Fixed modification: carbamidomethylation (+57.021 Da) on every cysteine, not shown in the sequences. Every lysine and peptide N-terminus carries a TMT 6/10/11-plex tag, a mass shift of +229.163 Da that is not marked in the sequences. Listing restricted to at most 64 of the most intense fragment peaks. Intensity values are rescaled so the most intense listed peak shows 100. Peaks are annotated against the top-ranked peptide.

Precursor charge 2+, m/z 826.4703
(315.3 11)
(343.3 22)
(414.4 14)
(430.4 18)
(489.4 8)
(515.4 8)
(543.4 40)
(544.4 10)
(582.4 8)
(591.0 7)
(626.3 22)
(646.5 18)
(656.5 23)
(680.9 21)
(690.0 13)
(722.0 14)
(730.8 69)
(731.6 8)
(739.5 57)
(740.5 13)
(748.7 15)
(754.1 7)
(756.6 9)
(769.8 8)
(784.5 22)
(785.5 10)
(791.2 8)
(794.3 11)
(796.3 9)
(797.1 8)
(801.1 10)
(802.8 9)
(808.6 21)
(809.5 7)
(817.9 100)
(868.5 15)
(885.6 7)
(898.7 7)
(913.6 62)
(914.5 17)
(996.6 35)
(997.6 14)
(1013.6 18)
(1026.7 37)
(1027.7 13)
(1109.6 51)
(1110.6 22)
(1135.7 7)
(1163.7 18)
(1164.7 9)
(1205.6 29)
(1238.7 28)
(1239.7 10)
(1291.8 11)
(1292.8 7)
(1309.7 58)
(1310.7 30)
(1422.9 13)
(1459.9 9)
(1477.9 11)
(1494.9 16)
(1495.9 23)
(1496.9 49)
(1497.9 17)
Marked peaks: 489.4 [y4]; 626.3 [y5]; 739.5 [y6]; 868.5 [y7]; 996.6 [y8]; 1109.6 [y9]; 1238.7 [y10]; 1309.7 [y11]; 343.3 [b1]; 414.4 [b2]; 543.4 [b3]; 656.5 [b4]; 784.5 [b5]; 913.6 [b6]; 1026.7 [b7]; 1163.7 [b8]; 582.4 [b8++]; 1291.8 [b9]; 690.0 [b10++]; 1477.9 [b11]; 1459.9 [b11-H2O]; 315.3 [a1]; 515.4 [a3]; 756.6 [a5]; 885.6 [a6]; 1135.7 [a8]; 646.5 [b9++ or y11-H2O++]; 817.9 [p-H2O++]; 544.4 [b3 iso1]; 740.5 [y6 iso1]; 785.5 [b5 iso1]; 914.5 [b6 iso1]; 997.6 [y8 iso1]; 1027.7 [b7 iso1]; 1110.6 [y9 iso1]; 1164.7 [b8 iso1]; 1239.7 [y10 iso1]; 1292.8 [b9 iso1]; 1310.7 [y11 iso1]
Potential peptides: {"LAEIQELHQSVR": 0.99}
Modified residues: only the fixed ones
Calculated monoisotopic mass: 1650.9256 Da
Precursor error: +0.3 ppm
Share of listed intensity explained: 68%
Bond coverage: 11 of 11
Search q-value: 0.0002
Source protein: Coiled-coil domain-containing protein 22 (CCDC22, O60826)
Protein's organism: Homo sapiens
Precursor neutral mass: 1650.926 Da
Residues the ladder does not order: none

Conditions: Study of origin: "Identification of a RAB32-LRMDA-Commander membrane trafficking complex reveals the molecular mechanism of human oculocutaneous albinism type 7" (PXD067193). Source species: Homo sapiens. Sample details: material: GFP-trap pulldown from cultured cells; treatment: GFP-trap pull-down; method: TMT 10plex, high-pH fractionated, SPS-MS3, Proteome Discoverer result file. The digest was prepared with trypsin. Precursors were fragmented using CID. Fragments were measured at unit resolution, so match them within 0.5 m/z.